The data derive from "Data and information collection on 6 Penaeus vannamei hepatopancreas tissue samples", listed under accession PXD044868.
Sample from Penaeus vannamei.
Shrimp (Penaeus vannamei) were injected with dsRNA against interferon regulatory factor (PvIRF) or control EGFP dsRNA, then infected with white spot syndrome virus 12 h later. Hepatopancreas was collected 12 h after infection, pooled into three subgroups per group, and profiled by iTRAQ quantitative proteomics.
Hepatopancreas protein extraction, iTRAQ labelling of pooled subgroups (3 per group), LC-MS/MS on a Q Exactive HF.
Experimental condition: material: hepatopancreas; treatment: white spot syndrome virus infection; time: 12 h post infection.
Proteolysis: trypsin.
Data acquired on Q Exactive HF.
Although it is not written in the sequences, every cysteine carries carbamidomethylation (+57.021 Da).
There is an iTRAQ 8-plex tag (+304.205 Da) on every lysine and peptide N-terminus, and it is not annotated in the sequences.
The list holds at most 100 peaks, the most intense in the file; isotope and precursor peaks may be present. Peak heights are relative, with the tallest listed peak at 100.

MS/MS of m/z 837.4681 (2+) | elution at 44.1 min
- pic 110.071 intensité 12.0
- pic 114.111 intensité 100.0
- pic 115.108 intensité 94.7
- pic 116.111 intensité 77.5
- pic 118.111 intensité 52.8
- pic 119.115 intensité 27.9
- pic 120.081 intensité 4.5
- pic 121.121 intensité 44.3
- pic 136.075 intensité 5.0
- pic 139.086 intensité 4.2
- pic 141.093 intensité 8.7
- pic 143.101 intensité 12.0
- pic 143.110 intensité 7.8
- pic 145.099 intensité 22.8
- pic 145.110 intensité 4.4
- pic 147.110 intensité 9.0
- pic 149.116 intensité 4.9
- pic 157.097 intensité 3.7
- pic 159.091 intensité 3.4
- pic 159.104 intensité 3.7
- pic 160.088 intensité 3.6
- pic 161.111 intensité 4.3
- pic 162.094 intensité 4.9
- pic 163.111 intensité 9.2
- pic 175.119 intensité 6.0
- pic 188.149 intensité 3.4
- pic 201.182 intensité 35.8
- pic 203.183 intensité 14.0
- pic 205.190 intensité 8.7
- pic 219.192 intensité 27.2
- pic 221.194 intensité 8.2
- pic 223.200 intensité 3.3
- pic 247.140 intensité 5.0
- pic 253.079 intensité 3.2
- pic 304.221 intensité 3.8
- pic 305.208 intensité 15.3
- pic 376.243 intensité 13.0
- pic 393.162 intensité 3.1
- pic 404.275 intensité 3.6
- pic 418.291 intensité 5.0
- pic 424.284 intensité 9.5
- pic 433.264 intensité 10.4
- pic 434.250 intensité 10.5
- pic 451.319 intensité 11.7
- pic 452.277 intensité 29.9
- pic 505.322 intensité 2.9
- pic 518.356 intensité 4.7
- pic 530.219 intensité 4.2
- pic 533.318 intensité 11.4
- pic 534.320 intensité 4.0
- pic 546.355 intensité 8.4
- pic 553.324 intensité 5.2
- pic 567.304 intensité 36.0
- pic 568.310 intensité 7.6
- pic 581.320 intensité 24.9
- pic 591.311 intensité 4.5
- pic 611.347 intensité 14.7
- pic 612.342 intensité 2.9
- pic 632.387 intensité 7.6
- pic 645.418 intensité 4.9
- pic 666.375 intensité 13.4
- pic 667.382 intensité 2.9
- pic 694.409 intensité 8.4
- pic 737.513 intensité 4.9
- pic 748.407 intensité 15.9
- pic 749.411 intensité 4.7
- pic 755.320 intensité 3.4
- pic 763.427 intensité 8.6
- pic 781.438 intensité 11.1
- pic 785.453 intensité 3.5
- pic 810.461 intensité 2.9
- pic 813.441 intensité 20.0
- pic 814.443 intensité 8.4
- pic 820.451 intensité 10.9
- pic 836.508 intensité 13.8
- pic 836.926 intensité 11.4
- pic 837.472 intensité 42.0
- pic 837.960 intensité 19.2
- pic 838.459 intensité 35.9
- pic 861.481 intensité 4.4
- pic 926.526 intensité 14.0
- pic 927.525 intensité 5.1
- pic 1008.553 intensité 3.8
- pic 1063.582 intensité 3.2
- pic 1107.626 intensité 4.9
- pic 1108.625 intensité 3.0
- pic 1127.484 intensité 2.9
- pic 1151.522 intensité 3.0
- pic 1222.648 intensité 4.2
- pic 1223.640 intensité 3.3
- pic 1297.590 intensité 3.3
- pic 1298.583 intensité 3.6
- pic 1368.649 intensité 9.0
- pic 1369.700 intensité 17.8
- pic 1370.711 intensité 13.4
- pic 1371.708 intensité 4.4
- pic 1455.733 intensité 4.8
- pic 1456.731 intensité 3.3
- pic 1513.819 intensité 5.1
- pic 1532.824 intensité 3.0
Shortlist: {"FDVFIHCK": 0.99}
PTMs: only the fixed ones
Elemental formula: C64[13C]14H120N18[15N]2O18S
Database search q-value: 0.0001
Fragment ions: 451.319 is y_1, 611.347 is y_2, 748.407 is y_3, 861.481 is y_4, 1008.553 is y_5, 1107.626 is y_6, 1222.648 is y_7, 452.277 is b_1, 567.304 is b_2, 666.375 is b_3, 813.441 is b_4, 926.526 is b_5, 1063.582 is b_6, 424.284 is a_1, 110.071 is imm(H), 114.111 is reporter ion, 115.108 is reporter ion, 116.111 is reporter ion, 118.111 is reporter ion, 119.115 is reporter ion, 121.121 is reporter ion, 568.310 is b_2 M+1, 667.382 is b_3 M+1, 749.411 is y_3 M+1, 814.443 is b_4 M+1, 927.525 is b_5 M+1, 1108.625 is y_6 M+1